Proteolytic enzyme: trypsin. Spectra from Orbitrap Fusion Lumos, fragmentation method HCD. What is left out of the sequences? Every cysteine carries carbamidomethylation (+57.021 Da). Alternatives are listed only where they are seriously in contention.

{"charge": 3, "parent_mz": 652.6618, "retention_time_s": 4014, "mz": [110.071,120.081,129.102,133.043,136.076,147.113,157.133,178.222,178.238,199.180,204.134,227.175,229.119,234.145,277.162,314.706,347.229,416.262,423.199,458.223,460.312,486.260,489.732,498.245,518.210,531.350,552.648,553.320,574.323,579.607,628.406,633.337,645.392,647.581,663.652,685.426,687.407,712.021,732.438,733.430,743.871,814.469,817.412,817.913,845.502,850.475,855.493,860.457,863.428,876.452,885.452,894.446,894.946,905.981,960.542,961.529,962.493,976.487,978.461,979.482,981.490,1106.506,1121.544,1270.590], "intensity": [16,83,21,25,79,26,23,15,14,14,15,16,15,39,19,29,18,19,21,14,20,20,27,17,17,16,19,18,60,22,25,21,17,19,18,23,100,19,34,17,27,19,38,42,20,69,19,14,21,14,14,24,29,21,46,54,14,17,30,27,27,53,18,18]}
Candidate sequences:
1. LN[+0.9840]GHPITEDQYLENALK, 95%
Mods: deamidation on N2 | Chemical formula: C86H134N22O30 | Theoretical neutral mass: 1954.9636 Da | Precursor error: -0.0 ppm | Explained intensity: 32% | Bonds covered: 9 of 16 | Residues whose order the peaks leave open: L1-N2, G3-H4, P5-I6, T7-E8, E13-L16
Fragment ions:
y1: 147.113
y5: 574.323
y6: 687.407
y7: 850.475
b2: 229.119
b4: 423.199
b6: 633.337
b8: 863.428
b9: 978.461
b9²⁺: 489.732
b10: 1106.506
y1-H2O: 129.102
imm. H: 110.071
imm. Y: 136.076